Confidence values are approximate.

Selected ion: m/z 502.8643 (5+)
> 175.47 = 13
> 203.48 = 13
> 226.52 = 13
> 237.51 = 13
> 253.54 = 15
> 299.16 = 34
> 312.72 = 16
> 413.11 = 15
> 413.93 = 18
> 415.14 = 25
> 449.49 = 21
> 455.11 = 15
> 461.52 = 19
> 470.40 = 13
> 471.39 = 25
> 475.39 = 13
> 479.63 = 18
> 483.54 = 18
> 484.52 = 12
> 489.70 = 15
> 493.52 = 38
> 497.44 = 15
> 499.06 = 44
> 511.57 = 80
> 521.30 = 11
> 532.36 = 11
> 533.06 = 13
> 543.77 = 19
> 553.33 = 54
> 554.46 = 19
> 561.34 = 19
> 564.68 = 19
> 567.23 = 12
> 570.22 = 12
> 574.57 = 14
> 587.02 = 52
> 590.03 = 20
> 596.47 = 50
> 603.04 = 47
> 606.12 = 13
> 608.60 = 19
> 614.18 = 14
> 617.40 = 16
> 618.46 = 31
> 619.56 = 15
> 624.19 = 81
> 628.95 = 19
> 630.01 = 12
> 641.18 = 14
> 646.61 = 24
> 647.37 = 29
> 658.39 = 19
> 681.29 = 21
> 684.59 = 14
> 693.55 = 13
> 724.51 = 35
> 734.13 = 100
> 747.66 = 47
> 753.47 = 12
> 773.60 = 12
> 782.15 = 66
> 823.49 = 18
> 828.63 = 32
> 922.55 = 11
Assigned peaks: 449.49 y3 +HHR; 596.47 y4 +F; 724.51 y5 +Q; 823.49 y6 +V; 922.55 y7 +V; 747.66 y12++; 499.06 y12+++; 553.33 y13+++ +Y; 587.02 y14+++ +T; 511.57 b5; 753.47 b7 +IE; 567.23 b10++ +TYD; 734.13 b19+++
Possible identities:
1. LRPGSIETYDQEKAVVQFHHR - near certain, 99%
Modified residues: none; Precursor mass error: +1.0 ppm; Matched intensity: 34%; Cleavages seen: 11 of 20; Species: Pogona vitticeps; Observed mass: 2509.285 Da

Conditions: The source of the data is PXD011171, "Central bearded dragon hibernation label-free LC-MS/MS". The sample was sourced from Pogona vitticeps. The sample was digested using trypsin. Instrument = Orbitrap Fusion Lumos. Expect fragment mass errors of up to 0.5 m/z.